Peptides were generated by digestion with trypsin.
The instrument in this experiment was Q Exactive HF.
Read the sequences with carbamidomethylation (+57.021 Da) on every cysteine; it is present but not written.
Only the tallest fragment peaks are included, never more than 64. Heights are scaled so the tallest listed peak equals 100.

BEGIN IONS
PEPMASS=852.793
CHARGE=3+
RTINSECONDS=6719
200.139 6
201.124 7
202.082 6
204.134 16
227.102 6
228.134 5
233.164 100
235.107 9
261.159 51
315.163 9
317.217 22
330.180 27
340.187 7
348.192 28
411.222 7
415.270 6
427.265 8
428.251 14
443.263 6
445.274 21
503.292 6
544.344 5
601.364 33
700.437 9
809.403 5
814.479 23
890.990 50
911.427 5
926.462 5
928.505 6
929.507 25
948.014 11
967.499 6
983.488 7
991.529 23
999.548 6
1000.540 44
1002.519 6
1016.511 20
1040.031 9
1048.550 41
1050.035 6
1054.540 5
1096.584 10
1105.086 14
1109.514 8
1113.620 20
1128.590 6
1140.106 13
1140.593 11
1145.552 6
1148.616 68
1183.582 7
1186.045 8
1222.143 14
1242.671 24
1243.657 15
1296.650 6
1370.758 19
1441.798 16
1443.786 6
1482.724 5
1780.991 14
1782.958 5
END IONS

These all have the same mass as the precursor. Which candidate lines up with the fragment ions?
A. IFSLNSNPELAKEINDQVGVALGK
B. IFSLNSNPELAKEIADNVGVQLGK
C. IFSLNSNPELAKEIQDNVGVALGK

Which one? B, IFSLNSNPELAKEIADNVGVQLGK.

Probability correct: 99%
Assignments: internal AK (200.139); internal SL (201.124); internal NS (202.082); y2 (204.134); internal PE (227.102); internal LN (228.134); a2 (233.164); internal FS (235.107); b2 (261.159); internal SLN (315.163); y3 (317.217); b3-H2O (330.180); internal PEL (340.187); b3 (348.192); internal PELA (411.222); y4-H2O (427.265); y4-NH3 (428.251); b4-H2O (443.263); y4 (445.274); y5 (544.344); y6 (601.364); y7 (700.437); y8 (814.479); y17²⁺ (890.990); y9 (929.507); y18²⁺ (948.014); y19²⁺ (991.529); y10 (1000.540); y20-NH3²⁺ (1040.031); y20²⁺ (1048.550); y11-NH3 (1096.584); y21²⁺ (1105.086); y11 (1113.620); y22-NH3²⁺ (1140.106); y22²⁺ (1148.616); y23²⁺ (1222.143); y12 (1242.671); y13 (1370.758); y14 (1441.798); y17 (1780.991)